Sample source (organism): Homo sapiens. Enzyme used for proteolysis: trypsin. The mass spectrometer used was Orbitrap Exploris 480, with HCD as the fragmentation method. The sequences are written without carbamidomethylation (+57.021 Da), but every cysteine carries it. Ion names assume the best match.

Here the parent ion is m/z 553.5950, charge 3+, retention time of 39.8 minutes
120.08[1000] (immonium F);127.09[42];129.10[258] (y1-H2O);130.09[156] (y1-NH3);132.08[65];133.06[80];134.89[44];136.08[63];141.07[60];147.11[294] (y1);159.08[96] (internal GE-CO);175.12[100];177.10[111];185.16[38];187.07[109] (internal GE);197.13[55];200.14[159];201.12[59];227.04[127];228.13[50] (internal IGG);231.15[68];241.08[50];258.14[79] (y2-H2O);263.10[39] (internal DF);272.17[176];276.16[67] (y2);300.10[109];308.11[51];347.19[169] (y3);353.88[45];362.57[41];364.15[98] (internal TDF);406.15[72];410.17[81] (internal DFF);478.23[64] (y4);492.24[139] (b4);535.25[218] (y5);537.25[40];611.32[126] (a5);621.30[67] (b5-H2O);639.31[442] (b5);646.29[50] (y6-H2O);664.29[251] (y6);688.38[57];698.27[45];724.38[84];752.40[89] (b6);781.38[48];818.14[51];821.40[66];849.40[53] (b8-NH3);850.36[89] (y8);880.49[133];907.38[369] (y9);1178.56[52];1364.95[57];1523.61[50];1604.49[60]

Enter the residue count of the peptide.
It contains 15 residues.

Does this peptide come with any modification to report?
Nope.

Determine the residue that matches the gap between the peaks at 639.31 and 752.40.
The observed gap, 113.09, agrees with the residue mass of leucine or isoleucine (L/I), 113.08.

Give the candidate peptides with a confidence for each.
* KTDFFIGGEEGMAEK - 0.99

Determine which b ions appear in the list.
b4, b5 and b6.

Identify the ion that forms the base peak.
The peak at m/z 120.08 comes from immonium F, that is, the immonium ion of phenylalanine.

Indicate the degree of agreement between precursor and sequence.
Calculation gives m/z 553.5959, hence an error of -1.6 ppm.